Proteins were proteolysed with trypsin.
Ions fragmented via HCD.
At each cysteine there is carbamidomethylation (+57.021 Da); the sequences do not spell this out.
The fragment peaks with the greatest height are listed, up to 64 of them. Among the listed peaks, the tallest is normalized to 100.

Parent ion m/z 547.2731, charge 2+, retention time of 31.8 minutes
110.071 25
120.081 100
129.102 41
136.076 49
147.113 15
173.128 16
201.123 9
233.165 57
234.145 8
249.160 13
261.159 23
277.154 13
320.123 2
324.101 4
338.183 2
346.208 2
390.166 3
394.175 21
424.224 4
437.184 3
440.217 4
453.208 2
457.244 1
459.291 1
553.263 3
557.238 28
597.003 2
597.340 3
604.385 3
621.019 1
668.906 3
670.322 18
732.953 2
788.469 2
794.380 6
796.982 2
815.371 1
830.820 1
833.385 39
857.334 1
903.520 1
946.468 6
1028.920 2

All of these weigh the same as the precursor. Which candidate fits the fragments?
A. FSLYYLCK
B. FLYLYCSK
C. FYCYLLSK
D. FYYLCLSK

Answer: B

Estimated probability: 99%
Matched peaks: 120.081: imm F, 233.165: a2, 136.076: imm Y, 129.102: y1-H2O, 833.385: y6, 557.238: y4, 261.159: b2, 394.175: y3, 670.322: y5, 147.113: y1, 249.160: int. LY-CO, 277.154: int. LY, 234.145: y2, 946.468: y7, 424.224: b3, 324.101: int. YC, 440.217: int. YLY, 437.184: int. LYC, 815.371: y6-H2O